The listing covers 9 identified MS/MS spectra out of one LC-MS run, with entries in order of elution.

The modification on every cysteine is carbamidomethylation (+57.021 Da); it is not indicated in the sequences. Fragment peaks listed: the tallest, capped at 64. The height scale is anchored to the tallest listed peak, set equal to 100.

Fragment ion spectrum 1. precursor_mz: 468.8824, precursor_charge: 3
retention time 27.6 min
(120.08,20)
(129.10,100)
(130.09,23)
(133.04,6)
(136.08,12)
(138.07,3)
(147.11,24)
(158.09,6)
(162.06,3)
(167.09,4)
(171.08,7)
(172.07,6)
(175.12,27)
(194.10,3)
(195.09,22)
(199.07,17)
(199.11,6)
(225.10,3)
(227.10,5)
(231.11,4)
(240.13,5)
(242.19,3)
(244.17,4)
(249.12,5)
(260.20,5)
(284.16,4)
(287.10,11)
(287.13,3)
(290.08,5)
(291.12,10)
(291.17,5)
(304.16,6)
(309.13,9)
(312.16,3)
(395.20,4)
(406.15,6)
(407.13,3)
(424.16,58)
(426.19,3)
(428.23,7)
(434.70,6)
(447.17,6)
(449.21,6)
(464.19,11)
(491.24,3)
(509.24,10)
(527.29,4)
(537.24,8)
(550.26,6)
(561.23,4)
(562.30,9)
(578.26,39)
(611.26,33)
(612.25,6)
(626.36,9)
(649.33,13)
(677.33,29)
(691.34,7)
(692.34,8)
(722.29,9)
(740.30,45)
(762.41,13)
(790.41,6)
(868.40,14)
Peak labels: {"175.12": "y1", "304.16": "y2", "464.19": "y3", "611.26": "y4", "740.30": "y5", "868.40": "y6", "434.70": "y6++", "195.09": "b2", "309.13": "b3", "424.16": "b4", "537.24": "b5", "158.09": "y1-NH3", "287.13": "y2-NH3", "447.17": "y3-NH3", "722.29": "y5-H2O", "426.19": "y6-NH3++", "291.12": "b3-H2O", "406.15": "b4-H2O", "407.13": "b4-NH3", "167.09": "a2", "509.24": "a5", "172.07": "int GN", "242.19": "int IK", "287.10": "int GND", "290.08": "int CE", "120.08": "F immonium", "133.04": "C(cam) immonium"}
Proposed peptide: HGNDIKEFCER
Match confidence: almost certain
Chemical formula: C58H89N19O20S | Calculated monoisotopic mass: 1403.6252 Da | Share of listed intensity explained: 46% | Precursor neutral mass: 1403.625 Da

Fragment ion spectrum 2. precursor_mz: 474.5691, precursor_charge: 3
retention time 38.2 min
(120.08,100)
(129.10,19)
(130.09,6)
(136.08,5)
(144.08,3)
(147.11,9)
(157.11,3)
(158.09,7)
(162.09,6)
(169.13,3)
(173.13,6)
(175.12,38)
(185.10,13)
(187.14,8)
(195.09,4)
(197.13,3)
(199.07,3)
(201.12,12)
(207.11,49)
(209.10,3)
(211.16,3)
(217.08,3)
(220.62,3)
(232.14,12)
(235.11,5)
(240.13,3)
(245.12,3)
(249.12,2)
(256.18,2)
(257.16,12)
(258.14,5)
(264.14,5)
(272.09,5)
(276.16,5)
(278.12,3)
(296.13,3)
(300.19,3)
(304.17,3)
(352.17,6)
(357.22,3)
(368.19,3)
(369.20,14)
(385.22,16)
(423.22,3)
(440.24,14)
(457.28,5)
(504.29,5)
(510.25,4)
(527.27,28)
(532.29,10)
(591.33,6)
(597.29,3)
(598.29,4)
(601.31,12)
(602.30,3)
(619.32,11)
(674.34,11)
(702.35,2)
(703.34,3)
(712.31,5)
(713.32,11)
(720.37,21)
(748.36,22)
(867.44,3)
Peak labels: {"175.12": "y1", "232.14": "y2", "369.20": "y3", "185.10": "y3++", "440.24": "y4", "220.62": "y4++", "527.27": "y5", "264.14": "y5++", "674.34": "y6", "256.18": "b2", "385.22": "b3", "532.29": "b4", "619.32": "b5", "748.36": "b6", "157.11": "y1-H2O", "158.09": "y1-NH3", "352.17": "y3-NH3", "120.08": "b2-NH3++", "368.19": "b3-NH3", "601.31": "b5-H2O", "357.22": "a3", "504.29": "a4", "591.33": "a5", "720.37": "a6", "195.09": "int HG", "207.11": "int FS-CO", "209.10": "int AH", "235.11": "int FS", "278.12": "int SAH-H2O", "296.13": "int SAH"}
Proposed peptide: RVEFSEFSAHGR
Match confidence: almost certain
Chemical formula: C62H92N20O19 | Calculated monoisotopic mass: 1420.6848 Da | Share of listed intensity explained: 71% | Precursor neutral mass: 1420.685 Da

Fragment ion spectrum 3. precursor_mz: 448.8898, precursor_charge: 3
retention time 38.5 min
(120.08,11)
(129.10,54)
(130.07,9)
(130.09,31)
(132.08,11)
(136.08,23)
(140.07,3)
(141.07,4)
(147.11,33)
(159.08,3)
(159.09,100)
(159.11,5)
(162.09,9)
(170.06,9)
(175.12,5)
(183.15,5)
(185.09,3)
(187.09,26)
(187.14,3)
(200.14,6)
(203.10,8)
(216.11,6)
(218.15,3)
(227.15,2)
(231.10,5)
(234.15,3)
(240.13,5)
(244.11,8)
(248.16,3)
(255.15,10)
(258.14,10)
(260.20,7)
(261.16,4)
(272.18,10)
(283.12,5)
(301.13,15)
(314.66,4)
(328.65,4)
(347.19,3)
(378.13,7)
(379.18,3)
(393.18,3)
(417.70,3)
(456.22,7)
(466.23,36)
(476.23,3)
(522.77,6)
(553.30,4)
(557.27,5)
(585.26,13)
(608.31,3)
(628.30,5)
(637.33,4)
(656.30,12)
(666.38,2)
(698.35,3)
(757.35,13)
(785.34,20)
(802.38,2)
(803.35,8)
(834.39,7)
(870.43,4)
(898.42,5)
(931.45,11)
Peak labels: {"147.11": "y1", "347.19": "y3", "476.23": "y4", "834.39": "y7", "417.70": "y7++", "931.45": "y8", "466.23": "y8++", "522.77": "y9++", "301.13": "b3", "129.10": "y1-H2O", "130.09": "y1-NH3", "258.14": "y2-H2O", "283.12": "b3-H2O", "185.09": "int PS", "216.11": "int GW-CO", "244.11": "int GW", "456.22": "int PSRD", "585.26": "int PSRDE", "656.30": "int PSRDEA", "159.09": "W immonium"}
Proposed peptide: GGWLPSRDEAEK
Match confidence: almost certain
Chemical formula: C58H89N17O20 | Calculated monoisotopic mass: 1343.6470 Da | Share of listed intensity explained: 56% | Precursor neutral mass: 1343.648 Da

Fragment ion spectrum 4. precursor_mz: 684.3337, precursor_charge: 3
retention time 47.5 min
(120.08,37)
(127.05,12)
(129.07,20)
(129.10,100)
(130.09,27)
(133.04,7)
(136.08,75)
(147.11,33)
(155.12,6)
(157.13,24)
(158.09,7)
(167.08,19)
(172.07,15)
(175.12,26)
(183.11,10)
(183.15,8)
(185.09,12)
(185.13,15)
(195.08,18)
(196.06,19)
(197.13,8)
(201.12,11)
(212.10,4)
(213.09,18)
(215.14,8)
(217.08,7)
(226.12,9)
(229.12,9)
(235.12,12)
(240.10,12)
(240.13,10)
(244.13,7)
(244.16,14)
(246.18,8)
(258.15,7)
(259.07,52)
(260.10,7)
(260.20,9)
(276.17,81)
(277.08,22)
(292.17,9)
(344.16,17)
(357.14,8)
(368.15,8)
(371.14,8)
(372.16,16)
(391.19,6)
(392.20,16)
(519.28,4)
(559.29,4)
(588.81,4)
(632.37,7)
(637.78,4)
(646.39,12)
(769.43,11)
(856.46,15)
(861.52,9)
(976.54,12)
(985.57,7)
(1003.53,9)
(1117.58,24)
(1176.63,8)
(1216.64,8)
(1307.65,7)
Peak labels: {"175.12": "y1", "276.17": "y2", "391.19": "y3", "519.28": "y4", "632.37": "y5", "769.43": "y6", "856.46": "y7", "1003.53": "y8", "1117.58": "y9", "559.29": "y9++", "1216.64": "y10", "277.08": "b2", "158.09": "y1-NH3", "213.09": "b2-CH4SO", "259.07": "b2-H2O", "372.16": "b3-H2O", "240.13": "int SAV-H2O", "258.15": "int SAV", "120.08": "F immonium"}
Proposed peptide: EM(ox)IATDSAVNFSHIKDTR
Match confidence: almost certain
Chemical formula: C86H139N25O31S | Calculated monoisotopic mass: 2049.9790 Da | Share of listed intensity explained: 35% | Precursor neutral mass: 2049.979 Da

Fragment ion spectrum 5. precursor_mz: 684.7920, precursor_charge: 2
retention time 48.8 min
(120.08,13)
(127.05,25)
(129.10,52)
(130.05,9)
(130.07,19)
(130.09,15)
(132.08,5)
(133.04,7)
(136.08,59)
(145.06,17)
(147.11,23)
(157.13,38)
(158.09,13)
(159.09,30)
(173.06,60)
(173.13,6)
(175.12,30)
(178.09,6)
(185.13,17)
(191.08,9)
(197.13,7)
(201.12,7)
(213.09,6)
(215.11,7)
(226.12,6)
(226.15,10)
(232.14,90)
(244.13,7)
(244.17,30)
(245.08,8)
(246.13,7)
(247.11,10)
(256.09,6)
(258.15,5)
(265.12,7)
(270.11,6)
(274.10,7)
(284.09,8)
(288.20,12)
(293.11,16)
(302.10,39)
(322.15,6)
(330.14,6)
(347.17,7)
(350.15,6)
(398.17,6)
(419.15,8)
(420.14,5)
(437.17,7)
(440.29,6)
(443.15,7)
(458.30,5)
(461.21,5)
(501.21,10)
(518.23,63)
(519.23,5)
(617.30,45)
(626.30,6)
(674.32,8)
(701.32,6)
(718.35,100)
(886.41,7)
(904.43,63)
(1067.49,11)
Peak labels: {"175.12": "y1", "232.14": "y2", "347.17": "y3", "461.21": "y4", "518.23": "y5", "617.30": "y6", "718.35": "y7", "904.43": "y8", "1067.49": "y9", "173.06": "b2", "302.10": "b3", "158.09": "y1-NH3", "215.11": "y2-NH3", "330.14": "y3-NH3", "501.21": "y5-NH3", "701.32": "y7-NH3", "886.41": "y8-H2O", "284.09": "b3-H2O", "145.06": "a2", "274.10": "a3", "173.13": "int TV-CO", "201.12": "int TV", "245.08": "int DE", "258.15": "int TVG", "265.12": "int EY-CO", "293.11": "int EY", "322.15": "int YW-CO", "350.15": "int YW", "136.08": "Y immonium", "159.09": "W immonium"}
Proposed peptide: GDEYWTVGNDGR
Match confidence: almost certain
Chemical formula: C58H81N17O22 | Calculated monoisotopic mass: 1367.5742 Da | Share of listed intensity explained: 65% | Precursor neutral mass: 1367.569 Da

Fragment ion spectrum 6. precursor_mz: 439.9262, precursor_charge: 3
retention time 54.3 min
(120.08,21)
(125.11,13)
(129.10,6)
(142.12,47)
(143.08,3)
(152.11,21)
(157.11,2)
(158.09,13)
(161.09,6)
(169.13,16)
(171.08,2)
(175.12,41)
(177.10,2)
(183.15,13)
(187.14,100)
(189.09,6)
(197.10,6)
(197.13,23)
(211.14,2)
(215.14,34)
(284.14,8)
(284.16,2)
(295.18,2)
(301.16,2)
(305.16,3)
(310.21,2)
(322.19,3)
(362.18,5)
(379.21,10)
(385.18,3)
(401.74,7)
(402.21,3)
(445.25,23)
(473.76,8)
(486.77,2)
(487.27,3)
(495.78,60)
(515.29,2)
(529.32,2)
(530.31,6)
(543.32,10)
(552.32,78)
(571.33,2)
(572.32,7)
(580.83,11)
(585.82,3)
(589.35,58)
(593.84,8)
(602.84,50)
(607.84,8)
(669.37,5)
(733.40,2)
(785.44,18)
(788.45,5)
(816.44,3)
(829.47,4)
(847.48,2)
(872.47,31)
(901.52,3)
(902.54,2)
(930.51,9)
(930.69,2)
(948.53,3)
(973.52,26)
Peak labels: {"175.12": "y1", "322.19": "y2", "379.21": "y3", "589.35": "y5", "295.18": "y5++", "401.74": "y7++", "445.25": "y8++", "495.78": "y9++", "552.32": "y10++", "602.84": "y11++", "215.14": "b2", "157.11": "y1-H2O", "158.09": "y1-NH3", "305.16": "y2-NH3", "362.18": "y3-NH3", "785.44": "y7-NH3", "872.47": "y8-NH3", "973.52": "y9-NH3", "486.77": "y9-H2O++", "487.27": "y9-NH3++", "543.32": "y10-H2O++", "593.84": "y11-H2O++", "197.13": "b2-H2O", "310.21": "b3-H2O", "187.14": "a2", "161.09": "int TS-CO", "171.08": "int TS-H2O", "183.15": "int PI-CO", "189.09": "int TS", "211.14": "int PI", "301.16": "int SGR", "402.21": "int TSGR", "120.08": "F immonium"}
Proposed peptide: LTLTSGRPIGFR
Match confidence: almost certain
Chemical formula: C59H100N18O16 | Calculated monoisotopic mass: 1316.7565 Da | Share of listed intensity explained: 75% | Precursor neutral mass: 1316.757 Da

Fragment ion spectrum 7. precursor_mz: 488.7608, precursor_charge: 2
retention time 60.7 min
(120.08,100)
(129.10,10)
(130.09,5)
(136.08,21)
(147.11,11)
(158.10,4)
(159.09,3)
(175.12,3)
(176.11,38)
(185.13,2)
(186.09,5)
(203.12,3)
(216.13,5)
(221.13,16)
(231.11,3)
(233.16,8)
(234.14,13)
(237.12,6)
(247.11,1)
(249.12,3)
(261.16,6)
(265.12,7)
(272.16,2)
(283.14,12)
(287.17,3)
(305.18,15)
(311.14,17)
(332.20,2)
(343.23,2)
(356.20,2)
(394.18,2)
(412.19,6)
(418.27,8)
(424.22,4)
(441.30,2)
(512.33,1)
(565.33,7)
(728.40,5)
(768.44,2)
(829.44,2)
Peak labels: {"147.11": "y1", "234.14": "y2", "305.18": "y3", "418.27": "y4", "565.33": "y5", "728.40": "y6", "829.44": "y7", "249.12": "b2", "412.19": "b3", "129.10": "y1-H2O", "130.09": "y1-NH3", "216.13": "y2-H2O", "287.17": "y3-H2O", "231.11": "b2-H2O", "394.18": "b3-H2O", "221.13": "a2", "185.13": "int LA", "233.16": "int FL-CO", "237.12": "int TY-CO", "247.11": "int TY-H2O", "261.16": "int FL", "265.12": "int TY", "272.16": "int LAS", "283.14": "int YF-CO", "311.14": "int YF", "332.20": "int FLA", "424.22": "int YFL", "120.08": "F immonium", "136.08": "Y immonium"}
Proposed peptide: FTYFLASK
Match confidence: almost certain
Chemical formula: C49H69N9O12 | Calculated monoisotopic mass: 975.5066 Da | Share of listed intensity explained: 82% | Precursor neutral mass: 975.507 Da

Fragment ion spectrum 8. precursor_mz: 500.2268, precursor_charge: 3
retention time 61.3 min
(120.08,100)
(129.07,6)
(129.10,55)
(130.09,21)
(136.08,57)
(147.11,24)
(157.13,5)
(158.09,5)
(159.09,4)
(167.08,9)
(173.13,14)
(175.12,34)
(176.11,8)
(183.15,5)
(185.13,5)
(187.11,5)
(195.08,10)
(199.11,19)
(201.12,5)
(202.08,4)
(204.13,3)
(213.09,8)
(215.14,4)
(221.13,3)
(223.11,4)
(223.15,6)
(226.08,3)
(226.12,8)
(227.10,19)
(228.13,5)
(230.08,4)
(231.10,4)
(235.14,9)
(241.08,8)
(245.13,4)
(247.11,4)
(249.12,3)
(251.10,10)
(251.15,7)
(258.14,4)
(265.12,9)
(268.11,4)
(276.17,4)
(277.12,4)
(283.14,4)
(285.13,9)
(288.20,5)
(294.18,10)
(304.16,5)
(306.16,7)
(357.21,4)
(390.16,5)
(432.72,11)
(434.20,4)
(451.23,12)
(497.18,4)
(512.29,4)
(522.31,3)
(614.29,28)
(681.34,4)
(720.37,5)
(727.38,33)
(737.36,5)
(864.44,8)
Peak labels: {"175.12": "y1", "304.16": "y2", "451.23": "y3", "226.12": "y3++", "614.29": "y4", "727.38": "y5", "864.44": "y6", "432.72": "y6++", "158.09": "y1-NH3", "434.20": "y3-NH3", "241.08": "b2-H2O", "231.10": "a2", "202.08": "int ND-CO", "223.15": "int HL-CO", "230.08": "int ND", "249.12": "int FE-CO", "251.15": "int HL", "277.12": "int FE", "285.13": "int FH", "120.08": "F immonium", "136.08": "Y immonium"}
Proposed peptide: EENDFHLYFER
Match confidence: almost certain
Chemical formula: C68H91N17O22 | Calculated monoisotopic mass: 1497.6525 Da | Share of listed intensity explained: 50% | Precursor neutral mass: 1497.659 Da

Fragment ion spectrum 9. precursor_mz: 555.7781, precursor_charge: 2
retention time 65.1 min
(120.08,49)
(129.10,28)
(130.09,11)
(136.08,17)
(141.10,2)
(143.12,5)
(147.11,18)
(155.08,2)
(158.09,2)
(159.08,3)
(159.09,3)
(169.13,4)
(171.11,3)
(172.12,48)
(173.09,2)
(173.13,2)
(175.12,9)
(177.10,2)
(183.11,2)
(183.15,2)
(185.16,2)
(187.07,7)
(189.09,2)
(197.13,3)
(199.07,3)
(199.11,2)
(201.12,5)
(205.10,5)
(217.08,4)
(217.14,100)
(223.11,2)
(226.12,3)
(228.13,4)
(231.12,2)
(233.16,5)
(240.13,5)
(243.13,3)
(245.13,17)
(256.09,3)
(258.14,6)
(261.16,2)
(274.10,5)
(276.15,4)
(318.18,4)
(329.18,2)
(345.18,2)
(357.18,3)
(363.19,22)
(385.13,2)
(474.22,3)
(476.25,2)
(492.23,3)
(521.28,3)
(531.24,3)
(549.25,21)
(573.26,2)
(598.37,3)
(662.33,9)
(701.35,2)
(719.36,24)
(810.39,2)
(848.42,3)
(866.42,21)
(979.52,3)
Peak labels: {"147.11": "y1", "276.15": "y2", "363.19": "y3", "492.23": "y4", "549.25": "y5", "662.33": "y6", "719.36": "y7", "866.42": "y8", "979.52": "y9", "245.13": "b2", "129.10": "y1-H2O", "130.09": "y1-NH3", "258.14": "y2-H2O", "345.18": "y3-H2O", "474.22": "y4-H2O", "531.24": "y5-H2O", "701.35": "y7-H2O", "848.42": "y8-H2O", "217.14": "a2", "143.12": "int GL-CO", "159.08": "int GE-CO", "171.11": "int GL", "177.10": "int FG-CO", "187.07": "int GE", "189.09": "int ES-CO", "199.07": "int ES-H2O", "205.10": "int FG", "217.08": "int ES", "228.13": "int GLG", "233.16": "int LF-CO", "256.09": "int GES-H2O", "261.16": "int LF", "274.10": "int GES", "318.18": "int LFG", "357.18": "int GLGE", "120.08": "F immonium"}
Proposed peptide: MLFGLGESEK
Match confidence: almost certain
Chemical formula: C49H79N11O16S | Calculated monoisotopic mass: 1109.5427 Da | Share of listed intensity explained: 75% | Precursor neutral mass: 1109.542 Da

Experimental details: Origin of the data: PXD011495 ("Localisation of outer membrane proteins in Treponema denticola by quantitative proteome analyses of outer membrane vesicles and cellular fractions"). Sample organism: Treponema denticola ATCC 35405. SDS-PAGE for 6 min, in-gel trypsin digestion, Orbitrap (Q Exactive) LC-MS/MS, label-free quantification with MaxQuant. Recorded for this sample: strain: ATCC 35405. The enzyme used for digestion was trypsin. MS used: Q Exactive.